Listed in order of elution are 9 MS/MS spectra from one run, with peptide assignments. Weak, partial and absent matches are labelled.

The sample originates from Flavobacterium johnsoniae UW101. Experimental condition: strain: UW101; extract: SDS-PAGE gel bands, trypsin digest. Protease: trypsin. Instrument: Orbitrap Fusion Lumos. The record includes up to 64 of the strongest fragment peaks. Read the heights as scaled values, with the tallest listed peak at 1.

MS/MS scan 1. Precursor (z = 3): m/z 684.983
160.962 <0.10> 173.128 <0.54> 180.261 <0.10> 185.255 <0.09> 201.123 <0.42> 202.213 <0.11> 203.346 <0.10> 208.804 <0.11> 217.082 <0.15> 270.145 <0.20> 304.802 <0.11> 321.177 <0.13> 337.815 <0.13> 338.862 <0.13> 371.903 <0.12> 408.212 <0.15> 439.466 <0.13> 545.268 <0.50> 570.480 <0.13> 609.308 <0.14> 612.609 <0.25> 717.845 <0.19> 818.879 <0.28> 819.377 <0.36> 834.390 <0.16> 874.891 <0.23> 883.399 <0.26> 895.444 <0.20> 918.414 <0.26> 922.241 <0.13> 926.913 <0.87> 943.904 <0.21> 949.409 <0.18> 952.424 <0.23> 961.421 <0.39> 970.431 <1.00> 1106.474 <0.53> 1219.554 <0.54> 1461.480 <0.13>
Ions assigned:
321.177 → y3 +SSK
408.212 → y4 +S
545.268 → y5 +H
1106.474 → y9
1219.554 → y10 +I
717.845 → y12²⁺ +SK
818.879 → y14²⁺ +SD
883.399 → y15²⁺ +E
926.913 → y16²⁺ +S
970.431 → y17²⁺ +S
201.123 → b2 +IS
834.390 → b8
874.891 → y15-NH3²⁺
961.421 → y17-H2O²⁺
270.145 → b3-H2O
173.128 → a2
217.082 → int. SE
819.377 → y14²⁺ M+1
Suggested sequence: ISSESDSKIDW[Dioxidation]LDHSSSK
Probability: 0.85
Monoisotopic mass: 2051.9284 Da | Matched intensity: 69% | Protein match: Hypothetical lipoprotein (Fjoh_1394, A5FK45) | Residues the ladder does not order: S5-D6, S7-K8, D10-D13, S16-K18

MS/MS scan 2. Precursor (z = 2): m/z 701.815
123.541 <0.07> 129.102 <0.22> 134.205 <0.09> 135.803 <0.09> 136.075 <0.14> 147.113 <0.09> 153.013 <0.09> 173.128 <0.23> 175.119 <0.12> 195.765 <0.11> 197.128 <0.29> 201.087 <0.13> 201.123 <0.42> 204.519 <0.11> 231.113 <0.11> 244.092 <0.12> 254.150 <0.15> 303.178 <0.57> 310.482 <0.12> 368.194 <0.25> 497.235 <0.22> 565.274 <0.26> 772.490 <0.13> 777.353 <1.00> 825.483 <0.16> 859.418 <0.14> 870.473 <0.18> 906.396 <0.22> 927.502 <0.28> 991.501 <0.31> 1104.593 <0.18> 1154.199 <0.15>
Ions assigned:
175.119 → y1 +R
303.178 → y2 +Q
565.274 → y4 +FD
777.353 → y6 +PD
906.396 → y7 +E
197.128 → b2 +[Delta:H(2)C(2)]-LG
254.150 → b3 +G
368.194 → b4 +N
497.235 → b5 +E
244.092 → int. NE
Suggested sequence: [Delta:H(2)C(2)]-LGGNEEPDFDQR
Probability: 0.90
Monoisotopic mass: 1401.6161 Da | Matched intensity: 48% | Protein match: VWFA domain-containing protein (Fjoh_2058, A5FI82) | Residues the ladder does not order: L1-G2, P7-D8, F9-D10

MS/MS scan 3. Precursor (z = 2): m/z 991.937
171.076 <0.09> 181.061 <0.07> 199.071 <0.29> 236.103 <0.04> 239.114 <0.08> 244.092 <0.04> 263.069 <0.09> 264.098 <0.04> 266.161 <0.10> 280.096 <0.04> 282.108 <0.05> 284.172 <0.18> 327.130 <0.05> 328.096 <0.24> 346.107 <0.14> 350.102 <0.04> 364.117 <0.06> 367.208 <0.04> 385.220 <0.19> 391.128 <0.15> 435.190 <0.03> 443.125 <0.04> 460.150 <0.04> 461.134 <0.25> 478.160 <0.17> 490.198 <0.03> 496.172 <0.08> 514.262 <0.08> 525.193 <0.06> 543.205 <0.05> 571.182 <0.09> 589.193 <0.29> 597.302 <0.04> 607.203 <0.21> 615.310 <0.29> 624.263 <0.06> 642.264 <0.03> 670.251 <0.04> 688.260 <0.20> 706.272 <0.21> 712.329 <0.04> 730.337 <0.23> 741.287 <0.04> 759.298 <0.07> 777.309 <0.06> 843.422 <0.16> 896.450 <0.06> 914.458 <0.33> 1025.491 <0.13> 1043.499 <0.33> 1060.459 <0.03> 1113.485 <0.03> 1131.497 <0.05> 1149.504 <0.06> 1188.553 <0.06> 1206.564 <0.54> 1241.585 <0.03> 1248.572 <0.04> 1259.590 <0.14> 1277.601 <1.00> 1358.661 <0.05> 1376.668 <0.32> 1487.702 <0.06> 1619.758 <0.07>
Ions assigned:
284.172 → y2 +HK
385.220 → y3 +T
514.262 → y4 +E
615.310 → y5 +T
730.337 → y6 +D
843.422 → y7 +L
914.458 → y8 +A
1043.499 → y9 +E
1206.564 → y10 +Y
1277.601 → y11 +A
1376.668 → y12 +V
1619.758 → y14 +DQ
364.117 → b3 +[Acetyl]-SSM[Oxidation]
607.203 → b5 +DQ
706.272 → b6 +V
777.309 → b7 +A
266.161 → y2-H2O
367.208 → y3-H2O
597.302 → y5-H2O
712.329 → y6-H2O
896.450 → y8-H2O
1025.491 → y9-H2O
1188.553 → y10-H2O
1259.590 → y11-H2O
1358.661 → y12-H2O
1487.702 → y13-NH3
199.071 → b2-H2O
346.107 → b3-H2O
461.134 → b4-H2O
543.205 → b5-CH4SO
589.193 → b5-H2O
688.260 → b6-H2O
759.298 → b7-H2O
239.114 → int. TH
244.092 → int. DQ
263.069 → int. M[Oxidation]D
350.102 → int. SM[Oxidation]D
391.128 → int. M[Oxidation]DQ
435.190 → int. AYEA
478.160 → int. SM[Oxidation]DQ
490.198 → int. M[Oxidation]DQV
Suggested sequence: [Acetyl]-SSM[Oxidation]DQVAYEALDTETHK
Probability: 0.85
Monoisotopic mass: 1981.8575 Da | Matched intensity: 84% | Protein match: Lipid/polyisoprenoid-binding YceI-like domain-containing protein (Fjoh_1781, A5FJ05) | Residues the ladder does not order: S1-M3, D4-Q5, H16-K17

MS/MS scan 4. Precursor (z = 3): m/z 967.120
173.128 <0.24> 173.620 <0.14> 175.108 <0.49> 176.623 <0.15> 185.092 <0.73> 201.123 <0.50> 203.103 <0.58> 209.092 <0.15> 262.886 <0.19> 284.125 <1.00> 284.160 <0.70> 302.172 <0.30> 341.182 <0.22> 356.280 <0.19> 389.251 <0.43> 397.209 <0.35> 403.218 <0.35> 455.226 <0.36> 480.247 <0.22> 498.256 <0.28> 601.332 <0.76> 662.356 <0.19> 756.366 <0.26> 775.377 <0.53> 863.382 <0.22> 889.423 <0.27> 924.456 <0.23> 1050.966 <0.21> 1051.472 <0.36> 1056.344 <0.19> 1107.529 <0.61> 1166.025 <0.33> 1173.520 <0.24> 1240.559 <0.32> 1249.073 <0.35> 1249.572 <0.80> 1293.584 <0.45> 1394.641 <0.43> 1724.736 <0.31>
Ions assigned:
389.251 → y3 +NKK
601.332 → y5 +PD
775.377 → y6 +C[Propionamide]
889.423 → y7 +N
1107.529 → y9 +AF
1293.584 → y11 +GE
1394.641 → y12 +T
1724.736 → y15 +NTD
1050.966 → y18²⁺ +TFQ
1249.073 → y22²⁺
203.103 → b2 +TT
302.172 → b3 +V
403.218 → b4 +T
1240.559 → y22-NH3²⁺
185.092 → b2-H2O
284.160 → b3-H2O
175.108 → a2
173.128 → int. TV-CO
201.123 → int. TV
284.125 → int. PAD
397.209 → int. PADL
455.226 → int. PDNK
498.256 → int. PADLT
1051.472 → y18²⁺ M+1
1249.572 → y22²⁺ M+1
Suggested sequence: TTVTPADLTFQNTDTGEAFNC[Propionamide]PDNKK
Probability: 0.40

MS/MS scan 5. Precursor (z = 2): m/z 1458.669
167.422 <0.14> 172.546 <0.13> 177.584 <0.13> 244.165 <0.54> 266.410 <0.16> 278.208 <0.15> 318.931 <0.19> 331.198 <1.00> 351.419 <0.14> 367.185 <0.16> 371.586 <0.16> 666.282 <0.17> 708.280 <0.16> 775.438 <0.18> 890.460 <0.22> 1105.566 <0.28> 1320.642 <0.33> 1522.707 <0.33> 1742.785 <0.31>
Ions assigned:
244.165 → y2 +PK
331.198 → y3 +S
775.438 → y6 +W[Dioxidation]LI
890.460 → y7 +D
1320.642 → y12
1522.707 → y14 +SD
1742.785 → y16 +GY
Suggested sequence: NVNSGTGAVLM[Oxidation]NGYSDSGASQDW[Dioxidation]LISPK
Probability: 0.40

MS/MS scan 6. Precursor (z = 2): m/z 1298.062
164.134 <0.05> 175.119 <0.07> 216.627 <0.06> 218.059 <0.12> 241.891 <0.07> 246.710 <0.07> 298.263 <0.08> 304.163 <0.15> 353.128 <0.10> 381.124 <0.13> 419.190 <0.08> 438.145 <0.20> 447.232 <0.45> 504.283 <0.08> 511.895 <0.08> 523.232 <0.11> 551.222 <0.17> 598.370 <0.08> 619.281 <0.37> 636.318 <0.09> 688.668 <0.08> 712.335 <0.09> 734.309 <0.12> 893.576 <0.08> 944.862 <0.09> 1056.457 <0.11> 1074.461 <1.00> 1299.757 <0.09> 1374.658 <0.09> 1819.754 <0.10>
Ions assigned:
175.119 → y1 +R
447.232 → y5
619.281 → y7 +GN[Deamidated]
734.309 → y8 +D
1074.461 → y11 +PGW
218.059 → b2 +C[Carbamidomethyl]G
381.124 → b3 +Y
438.145 → b4 +G
551.222 → b5 +I
1056.457 → y11-H2O
353.128 → a3
523.232 → a5
Suggested sequence: C[Carbamidomethyl]GYGILIGDQNTGGDPGWDGN[Deamidated]GGSAR
Probability: 0.90
Monoisotopic mass: 2594.1092 Da | Matched intensity: 66% | Protein match: Hypothetical lipoprotein (Fjoh_3186, A5FF13) | Residues the ladder does not order: C1-G2, L6-D15, P16-W18, G20-N21, G22-A25

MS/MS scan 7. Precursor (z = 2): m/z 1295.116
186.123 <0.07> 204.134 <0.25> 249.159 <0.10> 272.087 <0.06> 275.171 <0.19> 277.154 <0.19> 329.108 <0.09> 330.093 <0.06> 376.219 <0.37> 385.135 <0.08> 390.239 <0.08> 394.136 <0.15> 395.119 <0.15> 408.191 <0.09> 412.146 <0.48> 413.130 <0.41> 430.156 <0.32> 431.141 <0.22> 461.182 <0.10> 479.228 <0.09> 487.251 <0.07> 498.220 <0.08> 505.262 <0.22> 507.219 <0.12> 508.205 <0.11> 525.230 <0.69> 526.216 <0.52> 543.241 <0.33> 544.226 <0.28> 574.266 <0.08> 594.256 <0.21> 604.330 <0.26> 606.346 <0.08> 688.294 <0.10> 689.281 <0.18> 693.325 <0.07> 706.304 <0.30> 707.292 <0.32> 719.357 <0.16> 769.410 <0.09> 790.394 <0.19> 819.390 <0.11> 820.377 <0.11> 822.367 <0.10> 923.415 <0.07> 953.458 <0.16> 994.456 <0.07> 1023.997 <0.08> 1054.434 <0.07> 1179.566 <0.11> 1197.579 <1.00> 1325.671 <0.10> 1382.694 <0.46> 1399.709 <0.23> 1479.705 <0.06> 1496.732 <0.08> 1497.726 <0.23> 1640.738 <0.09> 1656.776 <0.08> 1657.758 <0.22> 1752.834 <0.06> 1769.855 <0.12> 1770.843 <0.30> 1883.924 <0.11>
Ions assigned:
204.134 → y2 +GK
275.171 → y3 +A
376.219 → y4 +T
505.262 → y5 +E
604.330 → y6 +V
719.357 → y7 +D
790.394 → y8 +A
953.458 → y9 +Y
1197.579 → y11 +PF
1325.671 → y12 +K
1382.694 → y13 +G
1496.732 → y14 +N
1656.776 → y15 +C[Carbamidomethyl]
1769.855 → y16 +L
707.292 → b6
820.377 → b7 +I
186.123 → y2-H2O
487.251 → y5-H2O
1179.566 → y11-H2O
1479.705 → y14-NH3
1752.834 → y16-NH3
249.159 → int. LY-CO
277.154 → int. LY
390.239 → int. LYI
408.191 → int. PFY
479.228 → int. PFYA
594.256 → int. PFYAD
693.325 → int. PFYADV
Suggested sequence: [Carbamyl]-DNGTLYILC[Carbamidomethyl]NGKPFYADVETAGK
Probability: 0.70

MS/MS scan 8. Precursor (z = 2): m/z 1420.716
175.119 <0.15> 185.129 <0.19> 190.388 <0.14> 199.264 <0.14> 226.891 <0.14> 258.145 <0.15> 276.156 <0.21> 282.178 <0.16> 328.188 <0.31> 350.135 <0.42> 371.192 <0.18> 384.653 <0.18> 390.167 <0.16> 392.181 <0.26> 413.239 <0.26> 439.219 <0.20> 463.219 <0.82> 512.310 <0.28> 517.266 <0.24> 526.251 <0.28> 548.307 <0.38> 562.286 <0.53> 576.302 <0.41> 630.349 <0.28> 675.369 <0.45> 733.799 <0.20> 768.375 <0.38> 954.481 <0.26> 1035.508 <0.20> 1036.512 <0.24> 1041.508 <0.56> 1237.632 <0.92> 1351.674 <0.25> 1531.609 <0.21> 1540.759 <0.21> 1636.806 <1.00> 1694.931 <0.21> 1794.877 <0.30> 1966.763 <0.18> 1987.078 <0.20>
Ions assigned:
276.156 → y2 +EK
439.219 → y3 +Y
526.251 → y4 +S
768.375 → y6 +LE
954.481 → y8 +SV
1041.508 → y9 +S
1237.632 → y11 +PV
1351.674 → y12 +N
1636.806 → y15 +PST
1794.877 → y17 +GT
185.129 → b2 +LA
463.219 → b4 +YD
576.302 → b5 +L
675.369 → b6 +V
258.145 → y2-H2O
548.307 → a5
328.188 → int. DLV
350.135 → int. AYD
371.192 → int. VVN[Deamidated]G
392.181 → int. YDL
Suggested sequence: LAYDLVVN[Deamidated]GVGTPSTNPVSSVLESYEK via the M+1 peak
Probability: 0.90
Monoisotopic mass: 2838.4175 Da | Matched intensity: 65% | Protein match: 2,3-bisphosphoglycerate-independent phosphoglycerate mutase (gpmI, A5FJ26) | Residues the ladder does not order: L1-A2, Y3-D4, V7-V10, G11-T12, P13-T15, P17-V18, S20-V21, L22-E23, E26-K27

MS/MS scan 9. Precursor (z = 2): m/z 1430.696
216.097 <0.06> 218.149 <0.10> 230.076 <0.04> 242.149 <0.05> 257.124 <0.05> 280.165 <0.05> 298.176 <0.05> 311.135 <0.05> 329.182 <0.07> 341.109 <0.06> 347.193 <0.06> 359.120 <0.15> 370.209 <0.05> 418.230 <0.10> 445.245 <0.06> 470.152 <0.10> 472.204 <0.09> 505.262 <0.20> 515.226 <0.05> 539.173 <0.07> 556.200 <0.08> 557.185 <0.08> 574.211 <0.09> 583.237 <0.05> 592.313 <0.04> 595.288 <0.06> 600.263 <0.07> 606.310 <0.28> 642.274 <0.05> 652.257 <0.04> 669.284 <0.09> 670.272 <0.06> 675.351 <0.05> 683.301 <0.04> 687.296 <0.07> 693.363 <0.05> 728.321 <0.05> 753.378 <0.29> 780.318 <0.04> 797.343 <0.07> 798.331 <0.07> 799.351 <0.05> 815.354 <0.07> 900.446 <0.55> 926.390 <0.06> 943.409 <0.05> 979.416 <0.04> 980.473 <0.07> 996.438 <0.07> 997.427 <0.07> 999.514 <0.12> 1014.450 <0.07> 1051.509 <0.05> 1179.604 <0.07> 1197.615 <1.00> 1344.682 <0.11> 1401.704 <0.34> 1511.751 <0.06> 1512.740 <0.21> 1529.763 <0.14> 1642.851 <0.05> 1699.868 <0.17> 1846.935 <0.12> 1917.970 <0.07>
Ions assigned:
218.149 → y2 +AK
347.193 → y3 +E
418.230 → y4 +A
505.262 → y5 +S
606.310 → y6 +T
753.378 → y7 +F
900.446 → y8 +F
999.514 → y9 +V
1197.615 → y11 +PT
1344.682 → y12 +F
1401.704 → y13 +G
1529.763 → y14 +Q
1642.851 → y15 +I
1699.868 → y16 +G
1846.935 → y17 +F
1917.970 → y18 +A
216.097 → b2 +SQ
574.211 → b5 +N[Deamidated]NE
687.296 → b6 +L
815.354 → b7 +Q
943.409 → b8 +Q
1014.450 → b9 +A
329.182 → y3-H2O
1179.604 → y11-H2O
1511.751 → y14-H2O
1512.740 → y14-NH3
556.200 → b5-H2O
557.185 → b5-NH3
669.284 → b6-H2O
670.272 → b6-NH3
797.343 → b7-H2O
798.331 → b7-NH3
926.390 → b8-NH3
996.438 → b9-H2O
997.427 → b9-NH3
230.076 → int. N[Deamidated]N
242.149 → int. LQ
257.124 → int. QQ
280.165 → int. PTV-H2O
298.176 → int. PTV
341.109 → int. N[Deamidated]NE-H2O
359.120 → int. N[Deamidated]NE
370.209 → int. LQQ
445.245 → int. FPTV
472.204 → int. N[Deamidated]NEL
592.313 → int. PTVFF
693.363 → int. PTVFFT
Suggested sequence: SQN[Deamidated]NELQQAFGIQGFPTVFFTSAEAK
Probability: 0.60
Lower-ranked matches: SQNN[Deamidated]ELQQAFGIQGFPTVFFTSAEAK, 0.35
Protein match: Thioredoxin domain-containing protein (Fjoh_1422, A5FK10)